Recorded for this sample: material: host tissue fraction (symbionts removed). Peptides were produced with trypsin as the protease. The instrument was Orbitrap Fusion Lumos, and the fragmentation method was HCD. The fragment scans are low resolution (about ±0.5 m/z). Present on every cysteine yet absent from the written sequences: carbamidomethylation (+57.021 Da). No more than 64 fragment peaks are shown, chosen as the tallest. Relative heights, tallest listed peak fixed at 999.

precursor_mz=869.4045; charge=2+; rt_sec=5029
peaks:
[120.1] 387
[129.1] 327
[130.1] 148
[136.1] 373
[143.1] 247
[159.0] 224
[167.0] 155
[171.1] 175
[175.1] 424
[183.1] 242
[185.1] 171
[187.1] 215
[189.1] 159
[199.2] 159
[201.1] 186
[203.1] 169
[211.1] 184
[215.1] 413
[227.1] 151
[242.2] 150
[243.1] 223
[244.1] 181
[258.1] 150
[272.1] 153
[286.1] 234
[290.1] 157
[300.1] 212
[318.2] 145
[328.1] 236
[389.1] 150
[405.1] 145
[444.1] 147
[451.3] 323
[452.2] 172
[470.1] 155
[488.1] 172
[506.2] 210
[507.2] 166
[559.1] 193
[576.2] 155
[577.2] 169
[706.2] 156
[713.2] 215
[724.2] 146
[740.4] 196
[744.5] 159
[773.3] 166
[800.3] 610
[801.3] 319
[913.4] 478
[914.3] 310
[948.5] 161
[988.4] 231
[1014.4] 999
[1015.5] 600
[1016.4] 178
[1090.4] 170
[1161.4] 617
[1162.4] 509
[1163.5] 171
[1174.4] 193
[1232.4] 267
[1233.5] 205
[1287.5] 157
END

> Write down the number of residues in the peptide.
15 amino acid residues.

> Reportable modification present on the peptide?
None to report.

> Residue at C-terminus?
R (arginine).

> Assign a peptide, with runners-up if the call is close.
TSDSDAFTLSFDYIR
How sure: almost certain
Next best: -

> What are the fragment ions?
immonium F (120.1) | immonium Y (136.1) | b2-H2O (171.1) | y1 (175.1) | b2 (189.1) | b3-H2O (286.1) | y3 (451.3) | b5-H2O (488.1) | b5 (506.2) | b6-H2O (559.1) | b6 (577.2) | b7-H2O (706.2) | y5 (713.2) | b7 (724.2) | y6 (800.3) | y6 iso1 (801.3) | y7 (913.4) | y7 iso1 (914.3) | y8 (1014.4) | y8 iso1 (1015.5) | y9 (1161.4) | y9 iso1 (1162.4) | y10 (1232.4) | y10 iso1 (1233.5) | b12 (1287.5)

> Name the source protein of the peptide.
Uncharacterized protein (A0A913XVE2), residues 59 to 73.

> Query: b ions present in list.
b2, b5, b6, b7 and b12.

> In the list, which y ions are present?
y1, y3, y5, y6, y7, y8, y9 and y10.